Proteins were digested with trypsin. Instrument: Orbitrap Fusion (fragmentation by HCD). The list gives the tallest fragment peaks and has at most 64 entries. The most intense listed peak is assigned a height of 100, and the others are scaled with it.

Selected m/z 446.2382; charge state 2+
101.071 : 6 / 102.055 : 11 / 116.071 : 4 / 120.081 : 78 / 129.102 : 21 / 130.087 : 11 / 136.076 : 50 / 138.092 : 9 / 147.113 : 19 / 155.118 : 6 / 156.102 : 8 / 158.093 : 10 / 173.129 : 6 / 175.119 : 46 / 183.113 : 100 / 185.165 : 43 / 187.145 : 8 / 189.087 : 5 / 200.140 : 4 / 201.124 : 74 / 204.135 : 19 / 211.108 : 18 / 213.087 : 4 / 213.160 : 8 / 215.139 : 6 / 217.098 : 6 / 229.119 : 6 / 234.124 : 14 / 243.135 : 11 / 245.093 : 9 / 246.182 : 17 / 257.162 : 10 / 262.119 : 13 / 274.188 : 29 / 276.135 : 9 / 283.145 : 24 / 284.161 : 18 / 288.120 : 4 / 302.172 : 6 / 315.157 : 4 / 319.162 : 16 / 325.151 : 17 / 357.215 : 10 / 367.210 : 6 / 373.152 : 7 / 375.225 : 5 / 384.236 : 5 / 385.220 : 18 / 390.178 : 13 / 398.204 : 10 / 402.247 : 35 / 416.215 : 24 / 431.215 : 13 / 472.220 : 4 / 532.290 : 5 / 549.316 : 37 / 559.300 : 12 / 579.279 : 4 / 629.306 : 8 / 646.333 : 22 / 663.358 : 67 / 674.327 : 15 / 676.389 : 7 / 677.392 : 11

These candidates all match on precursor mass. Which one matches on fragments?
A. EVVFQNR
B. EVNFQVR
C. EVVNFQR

B = EVNFQVR. Matches (b and y ions) = 3 for A, 6 for B and 3 for C.

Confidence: 99%
Peak identities: 120.081 [Imm-F], 201.124 [a2], 663.358 [y5], 175.119 [y1], 549.316 [y4], 402.247 [y3], 274.188 [y2], 646.333 [y5-NH3], 211.108 [b2-H2O], 385.220 [y3-NH3], 325.151 [b3-H2O], 234.124 [int. NF-CO], 390.178 [int. NFQ], 262.119 [int. NF], 102.055 [a1], 158.093 [y1-NH3], 257.162 [y2-NH3], 276.135 [int. FQ], 101.071 [Imm-Q], 229.119 [b2], 384.236 [y3-H2O], 532.290 [y4-NH3], 472.220 [b4-H2O]